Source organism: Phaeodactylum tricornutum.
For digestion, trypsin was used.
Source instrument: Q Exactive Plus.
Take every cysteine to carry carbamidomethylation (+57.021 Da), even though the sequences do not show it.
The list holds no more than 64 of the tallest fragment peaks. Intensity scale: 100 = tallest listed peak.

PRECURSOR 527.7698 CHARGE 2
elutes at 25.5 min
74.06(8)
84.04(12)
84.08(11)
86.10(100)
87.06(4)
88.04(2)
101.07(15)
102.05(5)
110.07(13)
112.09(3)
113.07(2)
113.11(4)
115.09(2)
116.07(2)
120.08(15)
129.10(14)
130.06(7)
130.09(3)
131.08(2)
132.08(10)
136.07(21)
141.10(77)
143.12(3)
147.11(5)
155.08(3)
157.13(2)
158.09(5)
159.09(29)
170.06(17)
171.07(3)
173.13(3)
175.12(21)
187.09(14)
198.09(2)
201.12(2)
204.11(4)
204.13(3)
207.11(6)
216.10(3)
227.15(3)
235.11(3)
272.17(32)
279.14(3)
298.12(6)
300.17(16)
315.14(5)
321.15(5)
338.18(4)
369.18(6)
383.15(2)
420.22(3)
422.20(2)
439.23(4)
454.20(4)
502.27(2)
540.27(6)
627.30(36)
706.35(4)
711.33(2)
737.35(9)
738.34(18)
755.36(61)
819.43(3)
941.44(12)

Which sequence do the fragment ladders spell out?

Precursor (2+) at m/z 527.7698: neutral mass 1053.525 Da.

With water plus a proton (19.018) as the starting point, the y ladder from the C-terminus reads:
y1 175.12: +156.10 = R
y2 338.18: +163.06 = Y
y3 439.23: +101.05 = T
y4 540.27: +101.04 = T
y5 627.30: +87.03 = S
y6 755.36: +128.06 = Q
y7 941.44: +186.08 = W
End of the y ladder to MH+: 113.09 = L/I

The matched sequence, IWQSTTYR, has a theoretical mass of 1053.524 Da. The masses do not tell L from I, so that choice is not read from the ladders.

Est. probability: 0.99
Matched peaks: 74.06 immonium T, 84.04 immonium Q-NH3, 86.10 immonium L/I, 101.07 immonium Q, 112.09 immonium R-NH3, 136.07 immonium Y, 158.09 y(1)-NH3, 159.09 immonium W, 175.12 y(1), 198.09 internal QS-H2O, 216.10 internal QS, 272.17 a(2), 300.17 b(2), 315.14 internal WQ, 321.15 y(2)-NH3, 338.18 y(2), 369.18 y(6)-H2O++, 422.20 y(3)-NH3, 439.23 y(3), 540.27 y(4), 627.30 y(5), 737.35 y(6)-H2O, 738.34 y(6)-NH3, 755.36 y(6), 941.44 y(7)